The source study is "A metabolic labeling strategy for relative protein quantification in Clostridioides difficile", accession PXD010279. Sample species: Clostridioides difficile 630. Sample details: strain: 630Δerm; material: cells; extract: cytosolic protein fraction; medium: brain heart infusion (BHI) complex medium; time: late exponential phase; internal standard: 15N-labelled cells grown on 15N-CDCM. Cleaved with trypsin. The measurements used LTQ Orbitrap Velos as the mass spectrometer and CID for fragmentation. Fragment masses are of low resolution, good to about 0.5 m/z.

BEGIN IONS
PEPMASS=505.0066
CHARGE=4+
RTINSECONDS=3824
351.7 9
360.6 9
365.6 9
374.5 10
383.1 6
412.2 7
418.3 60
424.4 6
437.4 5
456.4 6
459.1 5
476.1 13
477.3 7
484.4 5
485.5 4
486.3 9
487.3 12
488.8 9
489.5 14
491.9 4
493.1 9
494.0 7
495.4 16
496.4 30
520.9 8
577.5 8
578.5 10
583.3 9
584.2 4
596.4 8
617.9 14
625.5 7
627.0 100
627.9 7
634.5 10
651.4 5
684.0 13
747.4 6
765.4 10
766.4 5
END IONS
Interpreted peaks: 520.9: y9++ | 578.5: y10++ +D | 627.0: y11++ +P | 418.3: y11+++ | 684.0: y12++ +N | 651.4: b6 | 765.4: b7 +N | 489.5: b9++ +PD | 583.3: b11++ +TS | 747.4: b7-H2O | 766.4: b7 isotope
Best candidate: VIHDVSNPDTSIEMFGKK, probability 0.90
Mods: none; Mass error: -0.7 ppm; Explained intensity: 48%; Backbone bonds with an ion: 5 of 17; Measured neutral mass: 2015.997 Da